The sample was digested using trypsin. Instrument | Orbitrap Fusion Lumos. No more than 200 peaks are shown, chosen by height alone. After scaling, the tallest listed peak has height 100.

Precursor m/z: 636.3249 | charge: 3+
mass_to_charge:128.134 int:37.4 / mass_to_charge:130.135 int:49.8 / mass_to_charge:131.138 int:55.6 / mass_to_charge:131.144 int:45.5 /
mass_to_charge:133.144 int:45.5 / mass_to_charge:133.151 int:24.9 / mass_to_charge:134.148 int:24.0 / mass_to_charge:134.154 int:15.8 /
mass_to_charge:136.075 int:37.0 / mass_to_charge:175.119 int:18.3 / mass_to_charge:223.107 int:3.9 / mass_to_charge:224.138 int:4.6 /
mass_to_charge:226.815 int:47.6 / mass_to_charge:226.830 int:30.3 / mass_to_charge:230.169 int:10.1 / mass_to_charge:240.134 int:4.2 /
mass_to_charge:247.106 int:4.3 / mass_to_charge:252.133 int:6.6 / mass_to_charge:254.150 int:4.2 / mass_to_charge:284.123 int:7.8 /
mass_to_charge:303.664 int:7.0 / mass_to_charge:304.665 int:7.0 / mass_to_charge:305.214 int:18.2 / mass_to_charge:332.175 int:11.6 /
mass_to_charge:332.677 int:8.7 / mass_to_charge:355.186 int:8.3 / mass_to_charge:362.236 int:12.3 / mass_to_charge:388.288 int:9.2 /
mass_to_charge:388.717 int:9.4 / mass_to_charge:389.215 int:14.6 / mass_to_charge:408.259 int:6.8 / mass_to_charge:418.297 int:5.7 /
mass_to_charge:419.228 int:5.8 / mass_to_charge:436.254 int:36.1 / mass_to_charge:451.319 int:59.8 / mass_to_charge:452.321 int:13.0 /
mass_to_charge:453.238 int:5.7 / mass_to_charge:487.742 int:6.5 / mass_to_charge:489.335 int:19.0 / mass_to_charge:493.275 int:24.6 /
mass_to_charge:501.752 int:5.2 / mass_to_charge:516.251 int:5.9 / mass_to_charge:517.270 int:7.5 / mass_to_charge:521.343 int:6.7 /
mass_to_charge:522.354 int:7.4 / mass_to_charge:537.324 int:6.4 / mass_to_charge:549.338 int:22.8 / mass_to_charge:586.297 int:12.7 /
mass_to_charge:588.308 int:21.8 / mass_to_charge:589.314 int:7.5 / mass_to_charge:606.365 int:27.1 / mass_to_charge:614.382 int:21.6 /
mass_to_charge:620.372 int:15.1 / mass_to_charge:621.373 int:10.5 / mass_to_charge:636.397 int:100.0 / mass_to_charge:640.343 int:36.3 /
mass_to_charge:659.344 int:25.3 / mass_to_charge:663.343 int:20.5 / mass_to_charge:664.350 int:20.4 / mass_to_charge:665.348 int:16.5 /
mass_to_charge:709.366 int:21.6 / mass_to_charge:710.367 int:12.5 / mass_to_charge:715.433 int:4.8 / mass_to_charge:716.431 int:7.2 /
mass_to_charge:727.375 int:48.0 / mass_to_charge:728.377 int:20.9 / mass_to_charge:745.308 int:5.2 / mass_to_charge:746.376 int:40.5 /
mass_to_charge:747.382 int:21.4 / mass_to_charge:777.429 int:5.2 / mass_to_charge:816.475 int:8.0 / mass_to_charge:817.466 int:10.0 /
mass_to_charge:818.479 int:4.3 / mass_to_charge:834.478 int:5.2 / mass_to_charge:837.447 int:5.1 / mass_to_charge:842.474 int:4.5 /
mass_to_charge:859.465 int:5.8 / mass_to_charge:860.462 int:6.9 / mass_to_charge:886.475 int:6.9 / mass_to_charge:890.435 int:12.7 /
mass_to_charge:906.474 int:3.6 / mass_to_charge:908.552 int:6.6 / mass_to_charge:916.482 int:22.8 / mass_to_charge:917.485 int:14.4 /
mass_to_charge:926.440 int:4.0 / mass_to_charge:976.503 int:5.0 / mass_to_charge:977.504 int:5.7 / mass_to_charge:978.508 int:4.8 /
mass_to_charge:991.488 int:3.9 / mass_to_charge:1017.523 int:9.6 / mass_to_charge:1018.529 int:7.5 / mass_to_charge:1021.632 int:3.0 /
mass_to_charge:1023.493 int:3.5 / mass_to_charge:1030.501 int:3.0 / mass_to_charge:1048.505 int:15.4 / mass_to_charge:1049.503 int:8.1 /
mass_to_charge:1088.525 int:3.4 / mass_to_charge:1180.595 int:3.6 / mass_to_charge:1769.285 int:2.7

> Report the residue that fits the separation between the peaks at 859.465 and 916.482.
A residue mass of 57.021, that of glycine (G), matches the observed gap of 57.017.

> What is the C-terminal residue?
It is arginine (R).

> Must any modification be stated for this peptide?
Yes. On the peptide: a TMTpro tag on the N-terminus.

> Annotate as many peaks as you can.
175.119 y1, 389.215 y3, 517.270 y4, 588.308 y5, 659.344 y6, 746.376 y7, 859.465 y8, 916.482 y9, 1017.523 y10, 1180.595 y11, 362.236 b1, 493.275 b2, 640.343 b3, 727.375 b4, 890.435 b5, 991.488 b6, 1048.505 b7, 709.366 b4-H2O, 1030.501 b7-H2O, 136.075 immonium Y, 305.214 whole tag, 128.134 reporter, 130.135 reporter, 131.138 reporter, 131.144 reporter, 133.144 reporter, 133.151 reporter, 134.148 reporter, 134.154 reporter, 589.314 y5 isotope, 710.367 b4-H2O isotope, 728.377 b4 isotope, 747.382 y7 isotope, 917.485 y9 isotope, 1018.529 y10 isotope, 1049.503 b7 isotope

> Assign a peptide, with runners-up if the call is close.
1) [TMTpro]-GMFSYTGLSAAQVDR | 99%
Probably co-isolated: [TMTpro]-GPM[Oxidation]GLEALTTYK[TMTpro]/3 at m/z 635.69, with 451.319 y1, 614.382 y2, 663.343 b4, 715.433 y3, 816.475 y4, 976.503 b7